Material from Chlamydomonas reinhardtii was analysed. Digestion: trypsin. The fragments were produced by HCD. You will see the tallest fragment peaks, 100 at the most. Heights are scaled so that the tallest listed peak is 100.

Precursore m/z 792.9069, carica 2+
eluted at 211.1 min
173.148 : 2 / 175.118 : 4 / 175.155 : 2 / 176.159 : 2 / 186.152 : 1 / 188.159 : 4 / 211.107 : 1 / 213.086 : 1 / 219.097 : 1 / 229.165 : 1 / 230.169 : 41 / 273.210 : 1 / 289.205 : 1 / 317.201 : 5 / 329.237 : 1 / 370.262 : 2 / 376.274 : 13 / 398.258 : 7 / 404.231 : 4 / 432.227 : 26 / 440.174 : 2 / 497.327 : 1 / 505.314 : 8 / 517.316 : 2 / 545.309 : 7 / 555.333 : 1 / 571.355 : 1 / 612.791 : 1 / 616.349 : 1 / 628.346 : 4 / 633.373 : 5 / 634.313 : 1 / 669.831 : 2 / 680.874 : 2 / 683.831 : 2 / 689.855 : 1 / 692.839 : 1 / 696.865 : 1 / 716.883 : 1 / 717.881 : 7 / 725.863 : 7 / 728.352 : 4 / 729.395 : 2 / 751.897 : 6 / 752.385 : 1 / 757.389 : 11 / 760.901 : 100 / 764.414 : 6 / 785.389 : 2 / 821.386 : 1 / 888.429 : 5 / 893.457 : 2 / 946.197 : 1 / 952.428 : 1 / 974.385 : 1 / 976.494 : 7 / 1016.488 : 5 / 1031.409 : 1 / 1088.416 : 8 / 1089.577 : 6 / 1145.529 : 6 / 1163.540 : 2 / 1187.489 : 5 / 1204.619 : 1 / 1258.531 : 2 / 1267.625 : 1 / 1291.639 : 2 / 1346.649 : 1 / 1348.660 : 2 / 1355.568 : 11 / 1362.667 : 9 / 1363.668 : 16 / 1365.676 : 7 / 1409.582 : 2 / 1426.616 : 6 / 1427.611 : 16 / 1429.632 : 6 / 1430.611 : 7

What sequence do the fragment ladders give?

Precursor (2+) at m/z 792.9069: neutral mass 1583.799 Da.

Starting from water plus a proton (19.018), the y series reads from the C-terminus:
y1 376.274: +357.256 = K(+229.16)
y2 505.314: +129.040 = E
y3 633.373: +128.059 = Q
y4 764.414: +131.041 = M
y5 893.457: +129.043 = E
From the end of the y ladder to the whole peptide (MH+): 691.35 = a stretch of undetermined residues

b series (read from the N-terminus; start 1.007, a proton):
b1 317.201: +316.194 = S with the terminal +229.16
b2 432.227: +115.026 = D
b3 545.309: +113.082 = L/I
b5 821.386: +276.077 = possibly E + M(+15.99) (order not shown)
b6 952.428: +131.042 = M
Last b -> MH+ - H2O (whole peptide): 614.37 = a stretch of undetermined residues

From b 545.309, y 893.457 and the neutral mass: 147.05 = M(+15.99)

Peptide matched to the spectrum: [TMT6plex]-SDLM[Oxidation]EMQEK[TMT6plex], computed mass 1583.794 Da. These steps cannot tell L from I.

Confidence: high, 99%
Fragment annotation: y1 376.274; y2 505.314; y3 633.373; y4 764.414; y5 893.457; b1 317.201; b2 432.227; b3 545.309; b5 821.386; b6 952.428; y3-NH3 616.349; y6-CH4SO 976.494; y7-CH4SO 1089.577; b4-CH4SO 628.346; b5-CH4SO 757.389; b6-CH4SO 888.429; b7-CH4SO 1016.488; b8-CH4SO 1145.529; a1 289.205; a2 404.231; a3 517.316; precursor-CH4SO++ 760.901; tag ion 230.169